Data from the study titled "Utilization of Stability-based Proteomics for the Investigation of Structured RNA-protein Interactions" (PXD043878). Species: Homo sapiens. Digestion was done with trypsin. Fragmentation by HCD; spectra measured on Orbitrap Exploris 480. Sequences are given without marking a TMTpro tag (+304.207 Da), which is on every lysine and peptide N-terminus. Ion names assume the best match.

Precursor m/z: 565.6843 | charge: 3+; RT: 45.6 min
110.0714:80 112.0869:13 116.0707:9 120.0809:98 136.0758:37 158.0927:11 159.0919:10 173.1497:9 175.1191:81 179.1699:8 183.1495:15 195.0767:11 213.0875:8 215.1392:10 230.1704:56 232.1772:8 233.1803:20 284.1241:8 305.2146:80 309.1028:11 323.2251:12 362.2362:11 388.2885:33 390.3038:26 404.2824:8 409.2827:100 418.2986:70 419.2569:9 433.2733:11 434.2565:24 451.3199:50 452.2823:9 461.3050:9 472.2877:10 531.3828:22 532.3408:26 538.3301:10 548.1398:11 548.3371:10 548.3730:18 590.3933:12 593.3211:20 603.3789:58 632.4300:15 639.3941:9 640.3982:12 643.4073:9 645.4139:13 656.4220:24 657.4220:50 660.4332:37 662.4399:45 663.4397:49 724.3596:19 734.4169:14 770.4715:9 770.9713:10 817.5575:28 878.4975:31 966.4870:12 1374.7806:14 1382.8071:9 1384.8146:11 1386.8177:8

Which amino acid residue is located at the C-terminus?
Arginine, symbol R.

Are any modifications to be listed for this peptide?
The answer is no.

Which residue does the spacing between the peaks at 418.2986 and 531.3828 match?
That is a gap of 113.0842, so it matches leucine or isoleucine (L/I) (residue mass 113.0841).

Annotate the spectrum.
175.1191 = y1, 817.5575 = y4, 409.2827 = y4++, 418.2986 = b1, 531.3828 = b2, 632.4300 = b3, 878.4975 = b5, 158.0927 = y1-NH3, 590.3933 = y2-NH3, 390.3038 = a1, 112.0869 = imm. R-NH3, 305.2146 = cleaved tag

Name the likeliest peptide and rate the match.
1) LLTMDPIKR | high, 99%